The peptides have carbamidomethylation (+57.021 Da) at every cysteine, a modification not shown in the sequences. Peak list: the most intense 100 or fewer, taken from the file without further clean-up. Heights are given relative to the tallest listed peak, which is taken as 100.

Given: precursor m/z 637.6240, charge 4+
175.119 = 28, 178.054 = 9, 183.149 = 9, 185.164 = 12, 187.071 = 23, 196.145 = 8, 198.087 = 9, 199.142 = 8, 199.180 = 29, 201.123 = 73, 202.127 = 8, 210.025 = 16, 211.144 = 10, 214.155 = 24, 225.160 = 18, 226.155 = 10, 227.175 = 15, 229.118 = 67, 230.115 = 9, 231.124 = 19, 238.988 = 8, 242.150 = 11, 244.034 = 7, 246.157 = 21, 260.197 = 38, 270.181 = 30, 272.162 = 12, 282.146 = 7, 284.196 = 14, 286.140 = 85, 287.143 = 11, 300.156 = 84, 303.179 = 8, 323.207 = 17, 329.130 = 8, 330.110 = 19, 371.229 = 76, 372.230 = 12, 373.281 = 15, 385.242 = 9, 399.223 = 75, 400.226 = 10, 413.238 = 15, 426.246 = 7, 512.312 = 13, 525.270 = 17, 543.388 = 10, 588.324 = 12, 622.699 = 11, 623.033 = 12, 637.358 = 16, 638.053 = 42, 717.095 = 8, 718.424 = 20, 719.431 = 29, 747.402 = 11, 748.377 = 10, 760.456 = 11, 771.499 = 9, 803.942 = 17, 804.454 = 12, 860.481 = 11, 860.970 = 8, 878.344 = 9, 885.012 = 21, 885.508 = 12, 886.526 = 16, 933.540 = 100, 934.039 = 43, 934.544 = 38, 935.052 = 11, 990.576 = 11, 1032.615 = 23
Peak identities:
mz,ion
933.540,y17 2+
286.140,VEG internal
300.156,EGI internal
371.229,a4
399.223,b4
934.039,y17 2+ 13C
260.197,y2
934.544,y17 2+ 13C2
270.181,b3
885.012,y16 2+
323.207,PPK internal
525.270,PPKSD internal
886.526,y8
413.238,EGII internal
373.281,y3
284.196,GII internal
372.230,a4 13C
885.508,y16 2+ 13C
623.033,y17 3+ 13C
935.052,y17 2+ 13C3
622.699,y17 3+
287.143,VEG internal 13C
543.388,y5
400.226,b4 13C
771.499,y7
717.095,y20 3+
282.146,EGI-H2O internal
Best match: AVVEGIIPPKSDLSRVDEVGLLLK [0.90]
Molecular formula: C115H199N29O35; Calculated monoisotopic mass: 2546.4683 Da; Intensity explained: 51%; Cleavages seen: 9 of 23; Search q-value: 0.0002; Organism: Leishmania tarentolae; Precursor neutral mass: 2546.467 Da

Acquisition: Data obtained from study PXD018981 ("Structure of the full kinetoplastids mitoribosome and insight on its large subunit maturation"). Species in the dataset: Leishmania tarentolae and Trypanosoma cruzi cruzi. Cryo-EM study of mitoribosomes purified from the kinetoplastid parasites Leishmania tarentolae and Trypanosoma cruzi. Proteomics of the purified mitoribosome samples identifies their protein composition. The two species are analysed separately, without a treatment comparison. The proteins had been digested by trypsin. The spectra come from Q Exactive, and fragmentation was by HCD.